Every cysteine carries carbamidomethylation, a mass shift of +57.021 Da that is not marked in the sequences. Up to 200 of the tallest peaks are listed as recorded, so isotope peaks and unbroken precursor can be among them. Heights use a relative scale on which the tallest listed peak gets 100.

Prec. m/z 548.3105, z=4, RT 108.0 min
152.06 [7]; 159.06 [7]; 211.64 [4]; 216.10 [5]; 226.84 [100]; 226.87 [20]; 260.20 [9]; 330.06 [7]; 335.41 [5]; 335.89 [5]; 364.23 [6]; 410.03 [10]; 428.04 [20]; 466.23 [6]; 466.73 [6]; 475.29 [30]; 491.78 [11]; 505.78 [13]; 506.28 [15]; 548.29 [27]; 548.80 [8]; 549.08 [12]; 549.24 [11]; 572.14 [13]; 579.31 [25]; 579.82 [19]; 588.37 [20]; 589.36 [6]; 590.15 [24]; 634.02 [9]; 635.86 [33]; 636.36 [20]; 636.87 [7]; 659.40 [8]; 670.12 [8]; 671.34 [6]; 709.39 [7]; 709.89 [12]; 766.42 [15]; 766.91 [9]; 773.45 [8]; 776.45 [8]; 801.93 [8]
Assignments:
y2	260.20
b3	364.23
y4	475.29
b9(2+)	505.78
b10(2+)	579.31
b10(2+)+i	579.82
y5	588.37
b11(2+)	635.86
b11(2+)+i	636.36
b11(2+)+2i	636.87
y6	659.40
b12(2+)	709.39
b12(2+)+i	709.89
b13(2+)	766.42
y7	773.45
b7	776.45
b14(2+)	801.93
Candidate: LLHAQVNPHFLFNALNTIK
How sure: confident, 99%
Alternative assignments: none
Modifications: none | Chemical formula: C103H160N28O25 | Mass error: +0.9 ppm | Backbone bonds with an ion: 10 of 18 | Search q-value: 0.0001 | From protein: Sensor histidine kinase BtsS (btsS, P0AD14) | Location: 374-392 | Protein's organism: Escherichia coli | Observed mass: 2189.213 Da | Residues whose order the peaks leave open: L1-H3, A4-N7, P8-H9, N16-T17, I18-K19

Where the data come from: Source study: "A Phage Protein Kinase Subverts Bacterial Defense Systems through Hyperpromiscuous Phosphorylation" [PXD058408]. Species of origin: Escherichia coli. Cells were lysed in guanidinium buffer, proteins precipitated on filter plates and digested with trypsin, and phosphopeptides enriched with Fe-NTA beads. Conditions of this sample: material: cells. Proteins were cut into peptides with trypsin. Note that fragmentation was by HCD.